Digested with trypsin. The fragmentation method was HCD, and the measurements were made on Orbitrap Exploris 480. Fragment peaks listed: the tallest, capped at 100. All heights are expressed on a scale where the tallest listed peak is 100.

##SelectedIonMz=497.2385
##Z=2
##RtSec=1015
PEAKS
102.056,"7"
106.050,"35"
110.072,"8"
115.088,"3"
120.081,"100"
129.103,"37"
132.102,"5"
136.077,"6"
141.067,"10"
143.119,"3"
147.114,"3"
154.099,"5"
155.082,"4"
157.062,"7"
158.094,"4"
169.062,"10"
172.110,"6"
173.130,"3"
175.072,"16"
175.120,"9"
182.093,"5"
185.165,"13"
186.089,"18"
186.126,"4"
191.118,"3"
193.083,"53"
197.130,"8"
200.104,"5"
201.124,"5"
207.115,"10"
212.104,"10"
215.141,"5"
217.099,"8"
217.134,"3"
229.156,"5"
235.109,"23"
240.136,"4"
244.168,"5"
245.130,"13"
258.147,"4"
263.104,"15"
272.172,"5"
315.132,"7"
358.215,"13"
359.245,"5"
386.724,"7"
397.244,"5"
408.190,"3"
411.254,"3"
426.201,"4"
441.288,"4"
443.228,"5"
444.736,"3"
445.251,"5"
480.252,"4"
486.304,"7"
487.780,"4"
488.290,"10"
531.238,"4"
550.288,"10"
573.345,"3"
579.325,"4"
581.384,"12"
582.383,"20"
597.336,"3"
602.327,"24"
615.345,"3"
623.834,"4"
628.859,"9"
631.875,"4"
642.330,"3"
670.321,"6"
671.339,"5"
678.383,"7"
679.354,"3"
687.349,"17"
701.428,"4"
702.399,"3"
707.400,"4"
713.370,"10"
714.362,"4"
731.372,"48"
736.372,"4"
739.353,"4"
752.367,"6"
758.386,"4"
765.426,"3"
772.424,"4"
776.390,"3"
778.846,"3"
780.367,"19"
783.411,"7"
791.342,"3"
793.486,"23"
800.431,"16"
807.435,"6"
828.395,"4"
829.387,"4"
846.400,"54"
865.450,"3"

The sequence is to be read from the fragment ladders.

In neutral form, the 2+ precursor at m/z 497.2385 has a mass of 992.462 Da.

y series from the C-terminal end, starting value H2O + H+ (19.018):
y1 132.102: +113.084 = L/I
y3 359.245: +227.143 = maybe A + R, or L/I + N, or Q + V; order not shown
y4 488.290: +129.045 = E
y5 602.327: +114.037 = N
y6 731.372: +129.045 = E
y7 846.400: +115.028 = D
Mass difference, last y ion to MH+: 147.07 = F

b series from the N-terminal end, starting value H+ (1.007):
b2 263.104: +262.097 = maybe D + F, or M + M; order not shown
b? 791.342: +528.238 = a gap (residues unknown)
Step from the last b ion to MH+ less water: 184.12 = maybe A + L/I; order not shown

Given the precursor mass, the b ion at 791.342 and the y ion at 359.245 break bonds that are 156.11 apart: R
Given the precursor mass, the b ion at 791.342 and the y ion at 132.102 break bonds that are 71.03 apart: A

This spectrum was matched to FDENERAL, which has a computed mass of 992.456 Da. The mass differences alone cannot distinguish L from I.

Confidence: 0.99
Identified fragments: imm(E) = 102.06 | imm(F) = 120.08 | y1+ = 132.10 | a2+ = 235.11 | b2+ = 263.10 | y3+ = 359.25 | y4+ = 488.29 | y5+ = 602.33 | y6-H2O+ = 713.37 | y6+ = 731.37 | b6+ = 791.34 | y7-H2O+ = 828.40 | y7-NH3+ = 829.39 | y7+ = 846.40